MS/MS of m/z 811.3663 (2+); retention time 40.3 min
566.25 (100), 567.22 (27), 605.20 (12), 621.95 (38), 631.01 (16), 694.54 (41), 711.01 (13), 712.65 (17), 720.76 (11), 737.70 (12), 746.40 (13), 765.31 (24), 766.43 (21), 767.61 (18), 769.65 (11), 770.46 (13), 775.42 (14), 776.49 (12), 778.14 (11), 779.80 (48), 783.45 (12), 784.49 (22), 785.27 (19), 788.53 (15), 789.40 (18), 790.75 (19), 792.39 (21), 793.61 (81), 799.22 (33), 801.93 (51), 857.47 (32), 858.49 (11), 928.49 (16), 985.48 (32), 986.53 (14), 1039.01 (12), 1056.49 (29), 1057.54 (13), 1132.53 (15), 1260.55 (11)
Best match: (+27.99)-WYQMGAYQPFFR (very weak)
Ions assigned: y_4 = 566.25, y_4 13C = 567.22, y_5 = 694.54, b_6 = 765.31, prec-H2O(2+) = 801.93, y_6 = 857.47, y_6 13C = 858.49, y_7 = 928.49, y_8 = 985.48, y_8 13C = 986.53, b_8 = 1056.49, b_8 13C = 1057.54

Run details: Sample source (organism): Homo sapiens. Sample conditions: material: cells; genotype: Flag-p62 K264Q (acetylation-mimic) expression; treatment: pull-down bait Flag-p62-K264Q; extract: Flag-M2 affinity purification. Peptides were generated by digestion with trypsin. Measured on LTQ Orbitrap Elite (CID). Low-resolution MS/MS; allow 0.5 m/z on fragment masses.